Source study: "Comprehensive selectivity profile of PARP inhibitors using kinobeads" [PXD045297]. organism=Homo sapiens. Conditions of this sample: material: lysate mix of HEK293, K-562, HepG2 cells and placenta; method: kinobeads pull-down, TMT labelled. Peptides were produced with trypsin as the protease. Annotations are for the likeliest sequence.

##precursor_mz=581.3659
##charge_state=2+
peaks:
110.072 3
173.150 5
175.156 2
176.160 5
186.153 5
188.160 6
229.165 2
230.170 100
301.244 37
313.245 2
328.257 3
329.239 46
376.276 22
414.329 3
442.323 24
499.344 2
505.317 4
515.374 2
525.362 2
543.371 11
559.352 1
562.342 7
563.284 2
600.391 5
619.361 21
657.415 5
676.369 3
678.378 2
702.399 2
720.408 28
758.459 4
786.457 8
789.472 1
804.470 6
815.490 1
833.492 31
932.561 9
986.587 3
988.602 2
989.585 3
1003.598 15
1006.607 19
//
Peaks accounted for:
230.170 → cleaved tag
329.239 → b1
301.244 → a1
833.492 → y6
720.408 → y5
442.323 → b2
376.276 → y1
619.361 → y4
543.371 → b3
786.457 → b6
562.342 → y3
600.391 → b4
657.415 → b5
758.459 → a6
505.317 → y2
414.329 → a2
515.374 → a3
525.362 → b3-H2O
702.399 → y5-H2O
815.490 → y6-H2O
Top candidate: (+229.16)-VLTGGEK(+229.16)
ID confidence: near certain
Calculated mass: 1160.7171 Da | Precursor mass error: +0.2 ppm | Backbone bonds with an ion: 6 of 6 | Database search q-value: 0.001 | Measured neutral mass: 1160.717 Da | Specificity: one end was not made by the enzyme